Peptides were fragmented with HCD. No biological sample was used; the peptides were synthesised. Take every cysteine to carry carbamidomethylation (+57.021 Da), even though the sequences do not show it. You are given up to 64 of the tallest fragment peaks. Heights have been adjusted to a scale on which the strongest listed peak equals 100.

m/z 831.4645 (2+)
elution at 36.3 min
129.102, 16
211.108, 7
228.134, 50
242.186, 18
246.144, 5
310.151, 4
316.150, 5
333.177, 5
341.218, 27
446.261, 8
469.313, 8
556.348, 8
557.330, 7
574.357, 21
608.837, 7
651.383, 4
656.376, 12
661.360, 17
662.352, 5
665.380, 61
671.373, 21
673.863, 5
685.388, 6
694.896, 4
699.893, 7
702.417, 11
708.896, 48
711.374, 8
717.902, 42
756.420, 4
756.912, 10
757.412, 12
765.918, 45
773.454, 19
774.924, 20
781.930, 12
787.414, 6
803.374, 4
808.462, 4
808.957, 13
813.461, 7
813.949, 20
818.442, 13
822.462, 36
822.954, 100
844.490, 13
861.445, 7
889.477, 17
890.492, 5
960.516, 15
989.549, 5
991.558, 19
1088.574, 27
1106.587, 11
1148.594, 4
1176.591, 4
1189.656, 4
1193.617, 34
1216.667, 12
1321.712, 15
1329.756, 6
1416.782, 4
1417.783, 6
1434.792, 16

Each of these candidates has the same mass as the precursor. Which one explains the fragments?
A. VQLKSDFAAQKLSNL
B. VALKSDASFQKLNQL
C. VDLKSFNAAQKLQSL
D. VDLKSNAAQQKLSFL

The answer is A, VQLKSDFAAQKLSNL.

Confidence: 99%
Peak identities: 211.108 [b2-NH3+], 228.134 [b2+], 242.186 [internal LK], 246.144 [y2+], 316.150 [y3-NH3+], 333.177 [y3+], 341.218 [b3+], 446.261 [y4+], 469.313 [b4+], 556.348 [b5+], 557.330 [y5-NH3+], 574.357 [y5+], 608.837 [b11++], 656.376 [b12-H2O++], 661.360 [y12++], 665.380 [b12++], 671.373 [b6+], 685.388 [y6-NH3+], 699.893 [b13-H2O++], 702.417 [y6+], 708.896 [b13++], 717.902 [y13++], 756.420 [y7-NH3+], 756.912 [b14-H2O++], 757.412 [b14-NH3++], 765.918 [b14++], 773.454 [y7+], 781.930 [y14++], 818.442 [b7+], 822.462 [precursor-H2O++], 822.954 [precursor-NH3++], 844.490 [y8+], 889.477 [b8+], 960.516 [b9+], 991.558 [y9+], 1088.574 [b10+], 1106.587 [y10+], 1176.591 [y11-NH3+], 1193.617 [y11+], 1216.667 [b11+], 1321.712 [y12+], 1329.756 [b12+], 1416.782 [b13+], 1417.783 [b13+ 13C], 1434.792 [y13+]